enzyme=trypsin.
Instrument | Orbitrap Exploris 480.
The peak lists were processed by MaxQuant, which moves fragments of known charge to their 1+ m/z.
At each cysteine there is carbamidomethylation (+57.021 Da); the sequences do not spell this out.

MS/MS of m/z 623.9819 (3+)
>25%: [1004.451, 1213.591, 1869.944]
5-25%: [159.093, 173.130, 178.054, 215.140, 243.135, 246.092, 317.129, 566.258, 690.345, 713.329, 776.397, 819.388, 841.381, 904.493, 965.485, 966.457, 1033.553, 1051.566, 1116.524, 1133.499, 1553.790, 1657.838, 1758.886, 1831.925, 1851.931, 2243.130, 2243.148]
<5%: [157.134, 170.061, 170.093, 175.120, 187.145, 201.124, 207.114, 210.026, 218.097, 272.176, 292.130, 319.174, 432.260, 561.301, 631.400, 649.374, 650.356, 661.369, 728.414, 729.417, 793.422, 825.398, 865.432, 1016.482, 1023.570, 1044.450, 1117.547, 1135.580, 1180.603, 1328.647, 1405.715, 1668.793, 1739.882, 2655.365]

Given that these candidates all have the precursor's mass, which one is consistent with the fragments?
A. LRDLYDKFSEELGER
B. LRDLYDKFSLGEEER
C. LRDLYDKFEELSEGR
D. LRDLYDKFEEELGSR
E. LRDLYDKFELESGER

D

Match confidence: 0.99
Ion assignments: 175.120 -> y1+; 319.174 -> y3+; 432.260 -> y4+; 561.301 -> y5+; 661.369 -> b5+; 690.345 -> y6+; 776.397 -> b6+; 819.388 -> y7+; 904.493 -> b7+; 966.457 -> y8+; 1023.570 -> a8+; 1033.553 -> b8-H2O+; 1051.566 -> b8+; 1180.603 -> b9+; 1869.944 -> precursor+